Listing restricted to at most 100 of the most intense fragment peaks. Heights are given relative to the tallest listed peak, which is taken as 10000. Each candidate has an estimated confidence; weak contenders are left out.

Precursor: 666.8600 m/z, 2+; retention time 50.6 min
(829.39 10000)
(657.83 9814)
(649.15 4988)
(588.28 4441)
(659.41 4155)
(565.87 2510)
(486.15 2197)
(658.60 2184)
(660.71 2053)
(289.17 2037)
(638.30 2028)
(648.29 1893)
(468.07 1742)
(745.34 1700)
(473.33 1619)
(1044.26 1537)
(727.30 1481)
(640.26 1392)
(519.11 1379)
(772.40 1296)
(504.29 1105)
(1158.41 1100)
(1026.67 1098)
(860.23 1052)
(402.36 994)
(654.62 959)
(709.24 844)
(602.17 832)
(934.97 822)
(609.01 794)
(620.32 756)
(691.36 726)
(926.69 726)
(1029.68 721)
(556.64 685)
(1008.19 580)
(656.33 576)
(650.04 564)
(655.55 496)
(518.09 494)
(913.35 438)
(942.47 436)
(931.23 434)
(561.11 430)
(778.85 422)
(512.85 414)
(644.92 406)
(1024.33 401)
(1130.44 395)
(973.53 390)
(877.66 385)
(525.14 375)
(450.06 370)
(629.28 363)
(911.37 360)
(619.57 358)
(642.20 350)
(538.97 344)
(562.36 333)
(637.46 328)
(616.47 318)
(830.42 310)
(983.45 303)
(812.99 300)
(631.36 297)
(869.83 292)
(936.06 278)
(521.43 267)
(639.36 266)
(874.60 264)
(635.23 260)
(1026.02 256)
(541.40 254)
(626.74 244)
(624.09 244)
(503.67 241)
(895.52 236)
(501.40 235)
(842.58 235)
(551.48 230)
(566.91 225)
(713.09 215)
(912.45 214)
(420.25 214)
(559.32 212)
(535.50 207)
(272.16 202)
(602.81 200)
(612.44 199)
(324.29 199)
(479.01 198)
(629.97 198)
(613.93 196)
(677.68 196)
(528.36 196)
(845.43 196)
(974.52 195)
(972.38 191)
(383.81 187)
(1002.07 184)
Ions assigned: 272.16 y2-NH3, 289.17 y2, 402.36 y3, 473.33 y4, 486.15 b5-H2O, 504.29 b5, 561.11 b6, 565.87 y11++, 588.28 y5, 656.33 b7-H2O, 657.83 precursor-H2O++, 659.41 y6, 727.30 b8-H2O, 745.34 b8, 772.40 y7, 829.39 y8, 830.42 y8 iso1, 860.23 b9, 913.35 b10-H2O, 942.47 y9, 1026.67 b11-H2O, 1029.68 y10, 1158.41 b12
Top candidate: TTTSIGLADALNR
How sure: 99%
Close rivals: nothing close
Formula: C55H97N17O21
Theoretical neutral mass: 1331.7045 Da
Explained intensity: 53%
Taxon: Butyrivibrio fibrisolvens
Stretches of unproven order: none

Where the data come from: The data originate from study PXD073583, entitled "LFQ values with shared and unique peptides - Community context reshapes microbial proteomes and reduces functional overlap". Synthetic consortia of gut-derived bacteria were grown as single cultures, pairwise cultures and four-member communities in YCFA medium with wheat straw fiber or fructose as the carbon source. Proteomes of cell pellets and supernatants were profiled to test how community partners, versus carbon source, shape each species' protein abundance and functional overlap. enzyme=trypsin. Fragmentation | CID. The fragment scans are low resolution (about ±0.5 m/z).